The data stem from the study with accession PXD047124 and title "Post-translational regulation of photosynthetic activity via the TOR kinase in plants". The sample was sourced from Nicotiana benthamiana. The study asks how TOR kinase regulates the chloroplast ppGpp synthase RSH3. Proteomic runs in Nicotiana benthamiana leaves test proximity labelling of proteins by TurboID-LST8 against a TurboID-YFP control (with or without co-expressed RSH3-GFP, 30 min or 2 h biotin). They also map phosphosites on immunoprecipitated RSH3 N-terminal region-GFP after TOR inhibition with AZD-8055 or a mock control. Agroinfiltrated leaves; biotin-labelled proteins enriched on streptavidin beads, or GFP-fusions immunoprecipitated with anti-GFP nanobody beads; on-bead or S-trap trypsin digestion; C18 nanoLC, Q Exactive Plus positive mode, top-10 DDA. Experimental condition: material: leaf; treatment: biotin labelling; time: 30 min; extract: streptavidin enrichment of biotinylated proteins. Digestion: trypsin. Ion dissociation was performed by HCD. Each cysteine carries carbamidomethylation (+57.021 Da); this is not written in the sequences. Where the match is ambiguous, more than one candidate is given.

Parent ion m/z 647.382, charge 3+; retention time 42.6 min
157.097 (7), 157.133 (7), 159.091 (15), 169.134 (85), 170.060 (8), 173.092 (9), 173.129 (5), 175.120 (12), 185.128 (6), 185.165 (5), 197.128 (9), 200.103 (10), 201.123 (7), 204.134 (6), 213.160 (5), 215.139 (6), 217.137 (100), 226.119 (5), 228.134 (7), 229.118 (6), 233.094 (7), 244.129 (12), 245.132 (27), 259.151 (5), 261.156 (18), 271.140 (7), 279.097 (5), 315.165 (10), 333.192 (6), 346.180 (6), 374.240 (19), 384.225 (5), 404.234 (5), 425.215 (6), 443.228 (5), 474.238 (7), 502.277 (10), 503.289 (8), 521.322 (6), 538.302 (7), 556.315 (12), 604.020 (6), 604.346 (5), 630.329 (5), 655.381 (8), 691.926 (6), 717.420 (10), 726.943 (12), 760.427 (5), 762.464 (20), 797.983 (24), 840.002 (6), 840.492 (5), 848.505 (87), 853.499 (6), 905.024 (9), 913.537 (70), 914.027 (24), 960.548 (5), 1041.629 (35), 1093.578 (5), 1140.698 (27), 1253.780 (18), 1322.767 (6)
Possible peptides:
  IMTAAAQLVKPVTLELGGK - high, 99%
Mods: none; Chemical formula: C87H154N22O25S; Monoisotopic mass: 1939.1176 Da; Matched intensity: 79%; Measured neutral mass: 1939.124 Da
Identified fragments:
y2	204.134
y3	261.156
y4	374.240
y5	503.289
y7	717.420
y9	913.537
y10	1041.629
y10++	521.322
y11	1140.698
y12	1253.780
y14++	726.943
y15++	762.464
y16++	797.983
y17++	848.505
y18++	914.027
b2	245.132
b3	346.180
b16++	840.492
y3-NH3	244.129
y17-NH3++	840.002
y18-H2O++	905.024
a2	217.137
int(PV-CO)	169.134
int(TA)	173.092
int(VT-CO)	173.129
int(LV-CO)	185.165
int(PV)	197.128
int(AQ)	200.103
int(VT)	201.123
int(LV)	213.160
int(TL)	215.139
int(LGG)	228.134
int(MT)	233.094
int(AAQ)	271.140
int(TAAA)	315.165
int(AAQL)	384.225